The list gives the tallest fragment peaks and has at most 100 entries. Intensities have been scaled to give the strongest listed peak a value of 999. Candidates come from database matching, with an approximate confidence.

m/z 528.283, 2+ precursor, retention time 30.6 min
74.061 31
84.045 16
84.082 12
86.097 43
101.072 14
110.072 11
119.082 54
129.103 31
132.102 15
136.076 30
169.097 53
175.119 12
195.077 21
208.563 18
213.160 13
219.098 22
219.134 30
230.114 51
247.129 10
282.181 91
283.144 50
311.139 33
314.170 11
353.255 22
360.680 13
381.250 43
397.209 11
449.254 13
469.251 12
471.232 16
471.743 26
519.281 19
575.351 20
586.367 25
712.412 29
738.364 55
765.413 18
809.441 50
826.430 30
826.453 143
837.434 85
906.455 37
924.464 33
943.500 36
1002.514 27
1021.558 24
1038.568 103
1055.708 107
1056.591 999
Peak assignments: y1 = 132.10, y2 = 219.13, y5 = 575.35, y6 = 712.41, y7 = 826.45, b2 = 230.11, b6 = 738.36, b7 = 837.43, b8 = 924.46, y8-NH3++ = 469.25, b6-H2O++ = 360.68, b8-H2O = 906.46, a1 = 74.06, a7 = 809.44, p-H2O++ = 519.28, immonium Q-NH3 = 84.05, immonium L/I = 86.10, immonium Q = 101.07, immonium H = 110.07
Hits: {"TQNHRTVSL": 0.99}
Monoisotopic mass: 1054.5520 Da | Intensity explained: 27% | Cleavages seen: 6 of 8 | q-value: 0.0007 | Protein: fMet-Leu-Phe receptor (FPR1, P21462) | Location: 133-141 | Protein's organism: Homo sapiens | Measured neutral mass: 1054.551 Da | Residues the ladder does not order: T1-Q2, R5-T6

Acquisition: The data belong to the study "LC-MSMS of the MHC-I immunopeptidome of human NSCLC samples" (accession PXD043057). Organism: Homo sapiens. Experimental condition: material: lung tumor tissue; clinical group: non-small cell lung carcinoma; extract: MHC class I immunoprecipitation (W6/32), eluted peptides. The peptides under study were measured in the absence of a protease digestion step. Mass spectrometer used: orbitrap.